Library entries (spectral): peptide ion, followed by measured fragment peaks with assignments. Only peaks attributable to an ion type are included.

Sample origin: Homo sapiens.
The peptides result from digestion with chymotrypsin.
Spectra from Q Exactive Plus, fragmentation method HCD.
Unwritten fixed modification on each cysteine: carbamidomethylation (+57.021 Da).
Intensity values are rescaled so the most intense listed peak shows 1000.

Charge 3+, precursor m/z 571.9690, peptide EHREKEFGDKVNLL
#1 110.07  223 = immonium H
#2 120.08  383 = immonium F
#3 132.10  928 = y1
#4 200.14  395 = int. NL-CO
#5 228.13  302 = int. NL
#6 245.19  495 = y2
#7 249.10  271 = b2-H2O
#8 267.11  267 = b2
#9 331.67  599 = b5-H2O++
#10 387.19  462 = int. EKE
#11 396.19  1000 = b6-H2O++
#12 405.20  626 = b6++
#13 469.73  343 = b7-H2O++
#14 478.73  264 = b7++
#15 528.95  307 = y13+++
#16 555.75  365 = b9-H2O++
#17 564.76  370 = b9++
#18 565.96  670 = parent-H2O+++
#19 566.30  963 = parent-NH3+++
#20 628.80  345 = b10++
#21 662.34  237 = b5-H2O
#22 669.33  767 = b11-H2O++
#23 678.34  512 = b11++
#24 680.35  299 = b5
#25 726.36  437 = b12-H2O++
#26 726.85  687 = b12-NH3++
#27 735.36  740 = b12++
#28 758.44  339 = y7
#29 782.90  273 = b13-H2O++
#30 783.40  311 = b13-H2O++ M+1
#31 791.90  517 = b13++
#32 905.51  271 = y8
ID confidence: 99%

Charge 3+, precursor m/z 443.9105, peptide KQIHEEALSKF
#1 101.07  122 = immonium Q
#2 102.06  270 = immonium E
#3 110.07  478 = immonium H
#4 120.08  1000 = b2-H2O++
#5 166.09  596 = y1
#6 240.13  125 = b2-NH3
#7 254.16  94 = b4++
#8 294.18  111 = y2
#9 374.68  92 = b6-NH3++
#10 381.21  135 = y3
#11 383.20  120 = b6++
#12 410.20  162 = b7-NH3++
#13 418.72  94 = b7++
#14 438.24  140 = parent-NH3+++
#15 490.28  89 = b4-NH3
#16 507.30  132 = b4
#17 565.34  81 = y5
#18 836.42  83 = b7
ID confidence: 99%